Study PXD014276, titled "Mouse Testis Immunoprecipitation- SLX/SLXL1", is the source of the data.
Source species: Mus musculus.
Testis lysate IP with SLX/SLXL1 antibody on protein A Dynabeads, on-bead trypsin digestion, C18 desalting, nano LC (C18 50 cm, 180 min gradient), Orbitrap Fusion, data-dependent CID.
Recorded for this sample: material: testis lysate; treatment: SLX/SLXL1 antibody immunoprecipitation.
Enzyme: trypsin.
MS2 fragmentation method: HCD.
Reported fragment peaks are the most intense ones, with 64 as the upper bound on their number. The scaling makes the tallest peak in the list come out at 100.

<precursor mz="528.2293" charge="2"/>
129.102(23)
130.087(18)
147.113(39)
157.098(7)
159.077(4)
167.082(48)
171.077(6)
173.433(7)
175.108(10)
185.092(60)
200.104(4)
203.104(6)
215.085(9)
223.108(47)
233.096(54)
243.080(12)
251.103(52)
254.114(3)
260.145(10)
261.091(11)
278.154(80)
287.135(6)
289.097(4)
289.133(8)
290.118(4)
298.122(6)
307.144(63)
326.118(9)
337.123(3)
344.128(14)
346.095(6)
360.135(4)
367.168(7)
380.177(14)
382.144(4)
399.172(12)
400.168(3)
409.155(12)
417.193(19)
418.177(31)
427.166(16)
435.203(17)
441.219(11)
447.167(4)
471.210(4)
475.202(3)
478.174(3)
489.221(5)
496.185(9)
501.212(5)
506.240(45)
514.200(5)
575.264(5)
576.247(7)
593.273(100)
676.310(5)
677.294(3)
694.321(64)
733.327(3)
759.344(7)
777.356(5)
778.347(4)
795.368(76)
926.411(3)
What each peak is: 147.113 = y1+ | 307.144 = y2+ | 435.203 = y3+ | 506.240 = y4+ | 593.273 = y5+ | 694.321 = y6+ | 795.368 = y7+ | 926.411 = y8+ | 261.091 = b2+ | 129.102 = y1-H2O+ | 130.087 = y1-NH3+ | 289.133 = y2-H2O+ | 290.118 = y2-NH3+ | 417.193 = y3-H2O+ | 418.177 = y3-NH3+ | 575.264 = y5-H2O+ | 576.247 = y5-NH3+ | 676.310 = y6-H2O+ | 677.294 = y6-NH3+ | 777.356 = y7-H2O+ | 778.347 = y7-NH3+ | 243.080 = b2-H2O+ | 344.128 = b3-H2O+ | 233.096 = a2+ | 159.077 = internal SA | 175.108 = internal TT-CO | 185.092 = internal TT-H2O | 200.104 = internal AQ | 203.104 = internal TT | 287.135 = internal SAQ | 289.097 = internal QC(+57.02) | 360.135 = internal AQC(+57.02) | 447.167 = internal SAQC(+57.02)
Peptide: EMTTSAQC(+57.02)K
Conf.: 0.99
Elemental formula: C40H70N12O17S2; Monoisotopic mass: 1054.4423 Da; Precursor mass error: +1.6 ppm; Bond coverage: 8 of 8; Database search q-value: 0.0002; Source protein: Pericentriolar material 1 protein (Pcm1, Q9R0L6); Residues: 164-172; Organism: Mus musculus; Precursor neutral mass: 1054.444 Da; Stretches of unproven order: none